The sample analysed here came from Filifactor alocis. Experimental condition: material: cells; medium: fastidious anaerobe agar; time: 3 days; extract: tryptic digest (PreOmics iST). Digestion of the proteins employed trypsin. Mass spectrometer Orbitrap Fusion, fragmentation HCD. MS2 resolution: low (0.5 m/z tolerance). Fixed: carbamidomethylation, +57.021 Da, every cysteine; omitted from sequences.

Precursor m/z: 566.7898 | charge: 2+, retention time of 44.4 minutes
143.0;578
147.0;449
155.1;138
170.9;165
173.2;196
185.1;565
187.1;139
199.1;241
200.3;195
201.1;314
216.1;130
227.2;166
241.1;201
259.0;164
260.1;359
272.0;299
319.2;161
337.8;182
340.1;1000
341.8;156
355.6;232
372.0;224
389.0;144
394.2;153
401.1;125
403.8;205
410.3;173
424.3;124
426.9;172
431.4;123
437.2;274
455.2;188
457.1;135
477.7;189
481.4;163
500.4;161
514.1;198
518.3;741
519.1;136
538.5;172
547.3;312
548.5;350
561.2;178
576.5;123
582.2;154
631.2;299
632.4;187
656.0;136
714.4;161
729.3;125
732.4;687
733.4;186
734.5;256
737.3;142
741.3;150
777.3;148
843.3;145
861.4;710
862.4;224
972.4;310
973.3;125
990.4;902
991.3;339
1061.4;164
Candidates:
1. AAEETIEEIK 0.99
Mods: none; Molecular formula: C48H81N11O20; Precursor mass error: -0.8 ppm; Intensity explained: 39%; Cleavages seen: 9 of 9; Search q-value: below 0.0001; Protein's organism: Filifactor alocis; Neutral mass: 1131.565 Da
Explained peaks: {"y8": 990.4, "y4": 518.3, "y7": 861.4, "y6": 732.4, "b2": 143.0, "y1": 147.0, "y2": 260.1, "y8 isotope": 991.3, "b3": 272.0, "y5": 631.2, "y7 isotope": 862.4, "y6 isotope": 733.4, "y9": 1061.4, "y3": 389.0, "y4 isotope": 519.1, "b4": 401.1}